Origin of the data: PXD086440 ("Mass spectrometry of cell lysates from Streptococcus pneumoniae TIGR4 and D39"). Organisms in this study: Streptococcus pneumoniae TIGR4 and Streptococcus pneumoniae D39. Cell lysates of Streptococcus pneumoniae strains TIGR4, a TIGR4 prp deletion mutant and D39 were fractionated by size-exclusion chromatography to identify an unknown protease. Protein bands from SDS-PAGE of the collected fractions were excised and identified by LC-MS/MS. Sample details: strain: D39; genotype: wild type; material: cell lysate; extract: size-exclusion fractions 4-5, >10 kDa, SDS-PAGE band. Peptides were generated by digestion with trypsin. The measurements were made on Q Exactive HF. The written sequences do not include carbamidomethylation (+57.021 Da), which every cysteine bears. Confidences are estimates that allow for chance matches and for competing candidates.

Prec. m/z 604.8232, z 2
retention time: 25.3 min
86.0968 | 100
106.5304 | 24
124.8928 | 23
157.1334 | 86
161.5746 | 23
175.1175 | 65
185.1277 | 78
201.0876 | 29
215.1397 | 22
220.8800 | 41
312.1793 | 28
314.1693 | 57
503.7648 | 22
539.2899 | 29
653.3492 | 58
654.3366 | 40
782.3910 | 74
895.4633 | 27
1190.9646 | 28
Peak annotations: [(175.1175, "y1+ +R"), (312.1793, "y2+ +H"), (653.3492, "y5+ +NQV"), (782.3910, "y6+ +E"), (895.4633, "y7+ +L"), (185.1277, "b2+ +IA"), (314.1693, "b3+ +E"), (503.7648, "y8-H2O++"), (157.1334, "a2+"), (201.0876, "int. AE"), (86.0968, "imm L/I")]
Candidates:
1. IAELENQVHR (prob. 99%)
Chemical formula: C51H85N17O17; Precursor error: +0.8 ppm; Bond coverage: 6 of 9; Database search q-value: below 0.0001; Protein match: Pneumococcal surface protein A (pspA, A0A0H2ZMX6); Protein's organism: Streptococcus pneumoniae; Stretches of unproven order: I1-A2, N6-V8